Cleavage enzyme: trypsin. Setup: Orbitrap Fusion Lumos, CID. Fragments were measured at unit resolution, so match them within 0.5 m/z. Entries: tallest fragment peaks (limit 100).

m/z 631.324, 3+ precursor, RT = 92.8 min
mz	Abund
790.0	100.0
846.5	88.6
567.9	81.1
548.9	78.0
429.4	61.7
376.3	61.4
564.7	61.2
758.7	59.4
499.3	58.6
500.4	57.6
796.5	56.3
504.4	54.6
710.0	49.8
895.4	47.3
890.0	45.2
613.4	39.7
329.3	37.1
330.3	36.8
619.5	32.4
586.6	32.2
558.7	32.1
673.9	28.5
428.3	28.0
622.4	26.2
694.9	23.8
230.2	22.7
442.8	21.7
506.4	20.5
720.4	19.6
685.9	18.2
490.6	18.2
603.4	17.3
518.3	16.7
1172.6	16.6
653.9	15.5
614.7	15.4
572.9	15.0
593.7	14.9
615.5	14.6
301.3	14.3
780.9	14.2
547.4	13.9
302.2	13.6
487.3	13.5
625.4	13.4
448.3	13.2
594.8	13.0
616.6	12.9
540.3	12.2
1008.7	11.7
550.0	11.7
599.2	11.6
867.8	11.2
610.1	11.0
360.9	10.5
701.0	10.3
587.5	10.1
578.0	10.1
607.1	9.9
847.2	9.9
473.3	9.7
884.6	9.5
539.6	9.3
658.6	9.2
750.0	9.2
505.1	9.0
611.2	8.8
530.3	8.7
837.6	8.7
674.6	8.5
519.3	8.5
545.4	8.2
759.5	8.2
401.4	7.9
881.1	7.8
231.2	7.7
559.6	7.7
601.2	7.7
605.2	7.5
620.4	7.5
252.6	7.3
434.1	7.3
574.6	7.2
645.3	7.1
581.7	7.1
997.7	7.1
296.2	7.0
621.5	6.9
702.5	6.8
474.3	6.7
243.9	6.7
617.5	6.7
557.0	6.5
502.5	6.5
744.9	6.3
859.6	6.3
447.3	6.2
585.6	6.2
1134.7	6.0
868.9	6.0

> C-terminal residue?
K, lysine.

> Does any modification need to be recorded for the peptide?
Yes (carbamidomethylation on C4 and a TMT 6/10/11-plex tag on K14).

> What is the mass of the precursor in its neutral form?
Multiplying (m/z − 1.00728) by 3 gives a neutral mass of 1890.950 Da.

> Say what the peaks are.
| m/z | ion |
|---|---|
| 376.3 | y1+ |
| 504.4 | y2+ |
| 720.4 | y4+ |
| 360.9 | y4++ |
| 1134.7 | y8+ |
| 567.9 | y8++ |
| 710.0 | y10++ |
| 790.0 | y11++ |
| 846.5 | y12++ |
| 564.7 | y12+++ |
| 890.0 | y13++ |
| 428.3 | b7++ |
| 1172.6 | b10+ |
| 586.6 | b10++ |
| 694.9 | b12++ |
| 487.3 | y2-NH3+ |
| 702.5 | y4-H2O+ |
| 881.1 | y13-H2O++ |
| 296.2 | b3-H2O+ |
| 603.4 | b5-H2O+ |
| 578.0 | b10-H2O++ |
| 685.9 | b12-H2O++ |
| 750.0 | b13-H2O++ |
| 758.7 | b13++ or b6+ |
| 625.4 | parent-H2O+++ |

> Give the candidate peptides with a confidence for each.
LSLC[+57.0215]FHPPGYSEQK[+229.1629]
Match confidence: 0.99

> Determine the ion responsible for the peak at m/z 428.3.
Peak m/z 428.3 -> b7++: the first 7 residues (LSLCFHP), charge 2+.

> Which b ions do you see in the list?
b7, b10 and b12.